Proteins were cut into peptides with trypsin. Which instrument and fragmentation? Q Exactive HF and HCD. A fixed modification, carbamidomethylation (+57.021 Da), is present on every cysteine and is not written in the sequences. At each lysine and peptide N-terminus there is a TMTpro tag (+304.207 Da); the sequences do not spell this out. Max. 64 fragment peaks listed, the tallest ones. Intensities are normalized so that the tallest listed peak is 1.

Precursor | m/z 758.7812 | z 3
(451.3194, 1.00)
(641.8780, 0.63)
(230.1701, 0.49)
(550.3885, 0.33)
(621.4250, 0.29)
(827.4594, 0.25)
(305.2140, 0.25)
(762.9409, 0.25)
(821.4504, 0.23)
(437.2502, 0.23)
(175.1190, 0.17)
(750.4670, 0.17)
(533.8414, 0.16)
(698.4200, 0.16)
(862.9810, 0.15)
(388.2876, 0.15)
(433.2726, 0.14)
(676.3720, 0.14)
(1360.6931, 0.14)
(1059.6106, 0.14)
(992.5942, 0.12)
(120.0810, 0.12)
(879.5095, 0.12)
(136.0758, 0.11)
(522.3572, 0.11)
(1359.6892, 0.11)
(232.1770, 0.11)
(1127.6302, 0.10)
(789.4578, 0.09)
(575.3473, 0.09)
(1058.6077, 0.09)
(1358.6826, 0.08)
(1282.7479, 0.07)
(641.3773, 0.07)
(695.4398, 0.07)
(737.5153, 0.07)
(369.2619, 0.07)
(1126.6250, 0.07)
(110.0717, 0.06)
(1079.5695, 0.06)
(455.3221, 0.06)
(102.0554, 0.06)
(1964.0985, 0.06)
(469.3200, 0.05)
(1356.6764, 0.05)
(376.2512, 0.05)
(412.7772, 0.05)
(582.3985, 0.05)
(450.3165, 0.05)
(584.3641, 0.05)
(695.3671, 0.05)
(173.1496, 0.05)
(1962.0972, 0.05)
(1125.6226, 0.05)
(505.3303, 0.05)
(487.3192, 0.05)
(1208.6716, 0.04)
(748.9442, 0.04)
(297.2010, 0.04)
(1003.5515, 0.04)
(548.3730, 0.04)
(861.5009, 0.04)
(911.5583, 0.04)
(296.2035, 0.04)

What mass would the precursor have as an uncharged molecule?
2273.322 Da, where the mass equals 3 times (m/z − 1.00728).

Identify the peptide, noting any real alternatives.
KSLETDLEEAVK - confident

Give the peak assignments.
{"immonium E": 102.0554, "tag ion": 305.2140, "b1(2+)": 369.2619, "b2(2+)": 412.7772, "y1": 451.3194, "b3(2+)": 469.3200, "b4(2+)": 533.8414, "y2": 550.3885, "b5(2+)": 584.3641, "y3": 621.4250, "b6(2+)": 641.8780, "b7(2+)": 698.4200, "b1": 737.5153, "y4": 750.4670, "b8(2+)": 762.9409, "b9(2+)": 827.4594, "y5-H2O": 861.5009, "b10(2+)": 862.9810, "y5": 879.5095, "y6": 992.5942, "y8": 1208.6716, "b6": 1282.7479}
Probable co-eluting peptide: QFDGLVDVYR [z=2] - y1 175.1190, y3 437.2502, b3 695.3671, y7 821.4504, b7 1079.5695